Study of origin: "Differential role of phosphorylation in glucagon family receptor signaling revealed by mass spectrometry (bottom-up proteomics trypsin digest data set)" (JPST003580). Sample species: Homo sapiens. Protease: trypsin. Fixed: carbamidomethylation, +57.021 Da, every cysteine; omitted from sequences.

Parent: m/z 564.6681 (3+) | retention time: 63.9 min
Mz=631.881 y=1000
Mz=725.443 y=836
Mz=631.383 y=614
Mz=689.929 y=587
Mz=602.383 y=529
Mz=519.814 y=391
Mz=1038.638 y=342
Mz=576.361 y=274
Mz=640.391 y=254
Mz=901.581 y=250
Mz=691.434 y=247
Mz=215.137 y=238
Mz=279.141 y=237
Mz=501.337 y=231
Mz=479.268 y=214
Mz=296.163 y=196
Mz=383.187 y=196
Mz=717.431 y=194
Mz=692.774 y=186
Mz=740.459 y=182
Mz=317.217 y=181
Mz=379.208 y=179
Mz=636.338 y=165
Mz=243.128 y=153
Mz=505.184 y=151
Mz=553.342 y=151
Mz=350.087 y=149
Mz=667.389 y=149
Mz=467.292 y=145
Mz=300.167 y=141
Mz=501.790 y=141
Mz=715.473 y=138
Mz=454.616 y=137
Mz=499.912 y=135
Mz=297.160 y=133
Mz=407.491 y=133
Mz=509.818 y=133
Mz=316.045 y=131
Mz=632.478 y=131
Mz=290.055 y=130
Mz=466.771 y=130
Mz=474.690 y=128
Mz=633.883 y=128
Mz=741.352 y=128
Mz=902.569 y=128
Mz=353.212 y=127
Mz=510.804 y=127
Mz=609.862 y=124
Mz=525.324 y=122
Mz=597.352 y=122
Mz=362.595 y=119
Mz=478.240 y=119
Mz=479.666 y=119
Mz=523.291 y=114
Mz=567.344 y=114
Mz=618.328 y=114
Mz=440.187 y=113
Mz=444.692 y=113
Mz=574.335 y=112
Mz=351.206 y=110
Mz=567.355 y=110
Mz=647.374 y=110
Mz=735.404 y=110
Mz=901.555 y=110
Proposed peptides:
1) EIAVQIHSVITAIGIK - 0.90
Mods: none; Chemical formula: C77H134N20O22; Monoisotopic mass: 1690.9982 Da; Cleavages seen: 10 of 15; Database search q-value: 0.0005; Source protein: Probable ATP-dependent RNA helicase DDX20 (DDX20, Q9UHI6); Protein positions: 141-156; Stretches of unproven order: E1-I2, S8-V9, A12-I13, G14-K16
Fragment matches:
Mz=631.881 y=1000 assignment=y12-NH3++
Mz=725.443 y=836 assignment=y14++
Mz=631.383 y=614 assignment=y12-H2O++
Mz=689.929 y=587 assignment=y13++
Mz=602.383 y=529 assignment=y6
Mz=519.814 y=391 assignment=y10++
Mz=1038.638 y=342 assignment=y10
Mz=576.361 y=274 assignment=y11++
Mz=640.391 y=254 assignment=y12++
Mz=901.581 y=250 assignment=y9
Mz=691.434 y=247 assignment=?
Mz=215.137 y=238 assignment=a2
Mz=279.141 y=237 assignment=?
Mz=501.337 y=231 assignment=y5
Mz=479.268 y=214 assignment=?
Mz=296.163 y=196 assignment=b3-H2O
Mz=383.187 y=196 assignment=?
Mz=717.431 y=194 assignment=?
Mz=692.774 y=186 assignment=?
Mz=740.459 y=182 assignment=?
Mz=317.217 y=181 assignment=y3
Mz=379.208 y=179 assignment=int. QIH
Mz=636.338 y=165 assignment=?
Mz=243.128 y=153 assignment=?
Mz=505.184 y=151 assignment=?
Mz=553.342 y=151 assignment=?
Mz=350.087 y=149 assignment=?
Mz=667.389 y=149 assignment=?
Mz=467.292 y=145 assignment=?
Mz=300.167 y=141 assignment=?
Mz=501.790 y=141 assignment=?
Mz=715.473 y=138 assignment=y7
Mz=454.616 y=137 assignment=?
Mz=499.912 y=135 assignment=?
Mz=297.160 y=133 assignment=?
Mz=407.491 y=133 assignment=?
Mz=509.818 y=133 assignment=?
Mz=316.045 y=131 assignment=?
Mz=632.478 y=131 assignment=?
Mz=290.055 y=130 assignment=?
Mz=466.771 y=130 assignment=?
Mz=474.690 y=128 assignment=?
Mz=633.883 y=128 assignment=?
Mz=741.352 y=128 assignment=?
Mz=902.569 y=128 assignment=?
Mz=353.212 y=127 assignment=?
Mz=510.804 y=127 assignment=y10-H2O++
Mz=609.862 y=124 assignment=?
Mz=525.324 y=122 assignment=?
Mz=597.352 y=122 assignment=?
Mz=362.595 y=119 assignment=?
Mz=478.240 y=119 assignment=?
Mz=479.666 y=119 assignment=?
Mz=523.291 y=114 assignment=b5-H2O
Mz=567.344 y=114 assignment=?
Mz=618.328 y=114 assignment=?
Mz=440.187 y=113 assignment=?
Mz=444.692 y=113 assignment=?
Mz=574.335 y=112 assignment=?
Mz=351.206 y=110 assignment=?
Mz=567.355 y=110 assignment=y11-H2O++
Mz=647.374 y=110 assignment=?
Mz=735.404 y=110 assignment=?
Mz=901.555 y=110 assignment=?